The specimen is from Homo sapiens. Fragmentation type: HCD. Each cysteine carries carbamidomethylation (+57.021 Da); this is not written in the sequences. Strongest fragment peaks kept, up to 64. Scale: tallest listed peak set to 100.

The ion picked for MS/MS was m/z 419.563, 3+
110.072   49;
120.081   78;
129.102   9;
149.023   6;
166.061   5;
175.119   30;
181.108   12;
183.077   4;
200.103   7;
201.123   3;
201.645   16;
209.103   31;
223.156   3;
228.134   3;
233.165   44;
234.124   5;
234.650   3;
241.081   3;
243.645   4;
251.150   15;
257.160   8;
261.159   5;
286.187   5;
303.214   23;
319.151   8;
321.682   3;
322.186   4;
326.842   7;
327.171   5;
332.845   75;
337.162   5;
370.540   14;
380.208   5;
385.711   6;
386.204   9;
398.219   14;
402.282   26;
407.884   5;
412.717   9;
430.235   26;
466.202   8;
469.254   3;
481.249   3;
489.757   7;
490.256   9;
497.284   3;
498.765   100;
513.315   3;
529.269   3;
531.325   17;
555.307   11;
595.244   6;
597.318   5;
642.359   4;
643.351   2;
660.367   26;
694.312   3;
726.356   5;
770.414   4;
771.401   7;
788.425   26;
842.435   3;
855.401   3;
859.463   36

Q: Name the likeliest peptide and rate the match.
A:
#1 FLHAQEEVKR (secure)

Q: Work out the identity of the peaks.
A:
175.12,y1
303.21,y2
402.28,y3
201.65,y3++
531.33,y4
660.37,y5
788.43,y6
859.46,y7
430.24,y7++
498.77,y8++
332.85,y8+++
555.31,y9++
370.54,y9+++
261.16,b2
398.22,b3
469.25,b4
597.32,b5
726.36,b6
855.40,b7
286.19,y2-NH3
513.32,y4-H2O
257.16,y4-H2O++
642.36,y5-H2O
321.68,y5-H2O++
770.41,y6-H2O
771.40,y6-NH3
385.71,y6-H2O++
386.20,y6-NH3++
842.44,y7-NH3
489.76,y8-H2O++
490.26,y8-NH3++
380.21,b3-H2O
233.17,a2
181.11,HA-CO internal
200.10,AQ internal
209.10,HA internal
223.16,LH-CO internal
251.15,LH internal
322.19,LHA internal
337.16,HAQ internal
466.20,HAQE internal
110.07,imm. H
120.08,imm. F